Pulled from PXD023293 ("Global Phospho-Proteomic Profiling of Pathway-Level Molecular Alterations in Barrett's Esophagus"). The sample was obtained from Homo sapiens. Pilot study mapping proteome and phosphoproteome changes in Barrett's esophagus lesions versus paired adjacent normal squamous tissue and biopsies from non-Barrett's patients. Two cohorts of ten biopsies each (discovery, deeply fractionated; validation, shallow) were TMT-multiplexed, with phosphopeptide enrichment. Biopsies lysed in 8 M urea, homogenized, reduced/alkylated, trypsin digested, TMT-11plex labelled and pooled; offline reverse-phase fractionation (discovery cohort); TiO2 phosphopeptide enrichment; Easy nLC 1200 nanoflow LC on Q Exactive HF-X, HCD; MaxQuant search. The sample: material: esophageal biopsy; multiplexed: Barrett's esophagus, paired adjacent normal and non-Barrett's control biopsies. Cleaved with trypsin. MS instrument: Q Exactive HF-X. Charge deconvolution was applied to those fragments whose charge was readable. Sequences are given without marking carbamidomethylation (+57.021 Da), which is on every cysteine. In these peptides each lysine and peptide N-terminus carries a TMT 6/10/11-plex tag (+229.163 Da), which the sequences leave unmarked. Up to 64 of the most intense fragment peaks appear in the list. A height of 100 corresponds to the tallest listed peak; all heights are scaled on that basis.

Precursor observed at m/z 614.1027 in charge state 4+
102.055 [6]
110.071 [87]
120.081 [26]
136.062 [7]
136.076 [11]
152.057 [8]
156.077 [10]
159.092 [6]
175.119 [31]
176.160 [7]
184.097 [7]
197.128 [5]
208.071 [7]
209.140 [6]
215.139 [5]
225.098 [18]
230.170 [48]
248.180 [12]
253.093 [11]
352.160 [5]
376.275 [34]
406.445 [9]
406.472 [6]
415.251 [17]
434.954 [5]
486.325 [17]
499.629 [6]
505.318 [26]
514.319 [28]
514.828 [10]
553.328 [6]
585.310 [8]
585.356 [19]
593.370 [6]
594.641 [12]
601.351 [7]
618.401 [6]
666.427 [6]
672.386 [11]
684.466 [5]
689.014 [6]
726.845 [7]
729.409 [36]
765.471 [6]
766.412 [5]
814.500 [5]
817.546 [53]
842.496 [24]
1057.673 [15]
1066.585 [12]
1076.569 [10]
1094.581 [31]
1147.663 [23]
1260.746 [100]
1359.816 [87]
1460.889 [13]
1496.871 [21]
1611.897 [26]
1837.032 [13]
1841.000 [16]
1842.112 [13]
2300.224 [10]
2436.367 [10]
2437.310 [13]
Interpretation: AGGVASGLN(deam)HVLTNDLTAKR
Conf.: 0.98
Mods: deamidation on N9
Elemental formula: C100[13C]8H183N29[15N]2O33
Error: +0.5 ppm
Matched intensity: 66%
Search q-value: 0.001
Protein match: Scinderin (SCIN, Q9Y6U3)
Measured neutral mass: 2452.382 Da
Residues whose order the peaks leave open: A1-G3, T13-D15, L16-K19
Peak labels: H immonium 110.071, y1 175.119, int(LT-H2O) 197.128, int(LT) 215.139, int(N(deam)H-CO) 225.098, tag ion 230.170, int(N(deam)H) 253.093, int(N(deam)HV) 352.160, b3 415.251, a4 486.325, y11+++ 499.629, b4 514.319, b5 585.356, b6 672.386, b7 729.409, a8 814.500, y5 817.546, b8 842.496, a10 1066.585, b10-H2O 1076.569, b10 1094.581, y8 1147.663, y9 1260.746, y10 1359.816, y11 1496.871, y12 1611.897